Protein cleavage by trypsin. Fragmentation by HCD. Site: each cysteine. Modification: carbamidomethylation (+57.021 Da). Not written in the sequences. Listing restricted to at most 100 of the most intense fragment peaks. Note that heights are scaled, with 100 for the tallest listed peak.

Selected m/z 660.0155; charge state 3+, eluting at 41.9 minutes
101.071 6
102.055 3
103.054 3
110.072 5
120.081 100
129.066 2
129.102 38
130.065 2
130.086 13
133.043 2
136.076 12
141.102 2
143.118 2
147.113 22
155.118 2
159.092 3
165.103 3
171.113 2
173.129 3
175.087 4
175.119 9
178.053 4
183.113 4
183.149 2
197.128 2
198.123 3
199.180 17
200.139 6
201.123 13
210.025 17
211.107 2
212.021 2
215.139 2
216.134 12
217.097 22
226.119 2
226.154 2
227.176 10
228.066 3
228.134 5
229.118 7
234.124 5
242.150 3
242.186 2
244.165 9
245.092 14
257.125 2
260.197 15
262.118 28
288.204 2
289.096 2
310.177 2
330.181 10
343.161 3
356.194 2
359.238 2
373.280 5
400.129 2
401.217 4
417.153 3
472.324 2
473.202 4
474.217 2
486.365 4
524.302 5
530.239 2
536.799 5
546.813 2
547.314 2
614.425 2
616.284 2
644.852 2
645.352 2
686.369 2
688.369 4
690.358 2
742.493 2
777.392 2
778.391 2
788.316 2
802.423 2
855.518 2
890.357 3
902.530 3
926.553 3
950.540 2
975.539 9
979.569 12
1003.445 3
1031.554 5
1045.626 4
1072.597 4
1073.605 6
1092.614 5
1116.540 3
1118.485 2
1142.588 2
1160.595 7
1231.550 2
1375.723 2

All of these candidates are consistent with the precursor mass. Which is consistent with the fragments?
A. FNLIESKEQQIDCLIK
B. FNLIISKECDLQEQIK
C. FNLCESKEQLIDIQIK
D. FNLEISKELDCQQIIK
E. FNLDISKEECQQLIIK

Answer: E
Matches among the b and y ions: 5 for A, 5 for B, 4 for C, 5 for D and 12 for E.

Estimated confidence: 99%
Assigned peaks:
| m/z | ion |
|---|---|
| 101.071 | Q immonium |
| 102.055 | E immonium |
| 120.081 | F immonium |
| 129.102 | y1-H2O |
| 130.086 | y1-NH3 |
| 133.043 | C(cam) immonium |
| 147.113 | y1 |
| 234.124 | a2 |
| 242.186 | y2-H2O |
| 245.092 | b2-NH3 |
| 260.197 | y2 |
| 262.118 | b2 |
| 343.161 | int(NLD) |
| 373.280 | y3 |
| 417.153 | int(CQQ) |
| 473.202 | b4-NH3 |
| 474.217 | int(SKEE) |
| 486.365 | y4 |
| 530.239 | int(CQQL) |
| 614.425 | y5 |
| 644.852 | y10(2+) |
| 645.352 | y10(2+)+i |
| 688.369 | y11(2+) |
| 802.423 | y13(2+) |
| 1031.554 | y8 |
| 1142.588 | y9-H2O |
| 1160.595 | y9 |
| 1375.723 | y11 |